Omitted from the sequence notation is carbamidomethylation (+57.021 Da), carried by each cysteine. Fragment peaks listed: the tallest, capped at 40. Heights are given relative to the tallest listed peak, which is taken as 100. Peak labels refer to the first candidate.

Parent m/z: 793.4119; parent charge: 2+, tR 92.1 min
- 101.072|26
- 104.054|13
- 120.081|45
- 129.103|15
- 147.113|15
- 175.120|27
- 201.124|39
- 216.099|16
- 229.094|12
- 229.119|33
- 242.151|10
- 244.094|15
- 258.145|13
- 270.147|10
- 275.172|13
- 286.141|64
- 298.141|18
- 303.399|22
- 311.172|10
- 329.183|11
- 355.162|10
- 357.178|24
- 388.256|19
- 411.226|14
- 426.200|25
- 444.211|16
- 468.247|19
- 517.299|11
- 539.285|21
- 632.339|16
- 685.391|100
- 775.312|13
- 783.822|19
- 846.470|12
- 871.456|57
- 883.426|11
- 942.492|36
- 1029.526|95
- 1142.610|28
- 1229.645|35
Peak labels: y6 = 685.391 | y10 = 1029.526 | b3 = 286.141 | y8 = 871.456 | a2 = 201.124 | y9 = 942.492 | y12 = 1229.645 | b2 = 229.119 | y11 = 1142.610 | immonium Q = 101.072 | b5-H2O = 426.200 | b4 = 357.178 | b6-H2O = 539.285 | y3 = 388.256 | int EPA = 298.141 | int GAS = 216.099 | b5 = 444.211 | y1-H2O = 129.103 | y1 = 147.113 | int PAEL = 411.226 | a3 = 258.145 | y2 = 275.172 | y4 = 517.299 | a4 = 329.183 | b10-H2O = 883.426 | int AGEP = 355.162 | int LQ = 242.151
Best match: DLGASLSAGEPAELQK
Estimated confidence: firm, 99%
Runners-up: nothing close
Elemental formula: C67H112N18O26
Error: +6.1 ppm
Explained intensity: 77%
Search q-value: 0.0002
Protein: Lon protease homolog, mitochondrial (Lon, Q7KUT2)
Species: Drosophila melanogaster
Peptide ends: one end was not made by the enzyme

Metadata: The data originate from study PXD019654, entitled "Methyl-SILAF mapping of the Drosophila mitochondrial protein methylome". Species of origin: Drosophila melanogaster. The study maps mitochondrial protein methylation in Drosophila larvae using stable isotope labelling of amino acids in flies (methyl-SILAF) on holidic food. These runs appear to test whether folate species contribute methyl groups to proteins: larvae were fed heavy-labelled serine and total lysates were compared with a background run. The sample was digested using trypsin. The fragments were produced by HCD.